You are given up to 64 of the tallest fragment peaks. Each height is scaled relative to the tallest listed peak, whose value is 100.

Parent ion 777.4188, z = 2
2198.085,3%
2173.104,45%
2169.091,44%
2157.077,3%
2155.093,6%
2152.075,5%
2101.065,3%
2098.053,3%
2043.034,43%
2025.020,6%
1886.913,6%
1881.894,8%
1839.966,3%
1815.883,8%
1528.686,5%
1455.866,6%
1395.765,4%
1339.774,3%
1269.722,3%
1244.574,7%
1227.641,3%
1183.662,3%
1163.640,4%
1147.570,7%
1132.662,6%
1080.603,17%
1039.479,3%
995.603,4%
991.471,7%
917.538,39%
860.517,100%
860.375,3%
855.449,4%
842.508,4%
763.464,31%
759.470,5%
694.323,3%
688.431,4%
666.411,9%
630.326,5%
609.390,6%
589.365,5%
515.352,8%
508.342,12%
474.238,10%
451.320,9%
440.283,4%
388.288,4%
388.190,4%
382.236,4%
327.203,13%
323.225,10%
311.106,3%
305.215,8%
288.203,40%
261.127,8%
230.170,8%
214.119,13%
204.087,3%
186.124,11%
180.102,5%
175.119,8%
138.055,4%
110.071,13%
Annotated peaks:
  451.320 y1
  508.342 y2
  609.390 y3
  666.411 y4
  763.464 y5
  860.517 y6
  917.538 y7
  1080.603 y8
  1227.641 y9
  214.119 b2
  327.203 b3
  474.238 b4
  694.323 b6
  842.508 y6-H2O
  1163.640 y9-CH4SO
  630.326 b6-CH4SO
  186.124 a2
  261.127 LM(ox) internal
  311.106 M(ox)Y internal
  305.215 intact tag
Best hit: NVLM(ox)YGPPGTGK(tmtpro) (high)
Monoisotopic mass: 1552.8244 Da
Precursor mass error: -0.9 ppm
Bonds covered: 10 of 11
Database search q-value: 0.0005
Protein: ATPase family AAA domain-containing protein 3A (Atad3a, Q3KRE0)
Protein positions: 346-357
Taxon: Rattus norvegicus
Precursor neutral mass: 1552.823 Da
Order taken from the database: N1-V2

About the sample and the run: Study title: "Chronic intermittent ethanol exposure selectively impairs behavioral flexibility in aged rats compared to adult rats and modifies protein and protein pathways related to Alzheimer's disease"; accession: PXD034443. The sample derives from Rattus norvegicus. Sample conditions: material: hippocampus; time: young adult (8 weeks old at start); tmt mix: ethanol gavage and water gavage rats; fraction: 1. enzyme=trypsin. The experiment used Q Exactive HF as its mass spectrometer.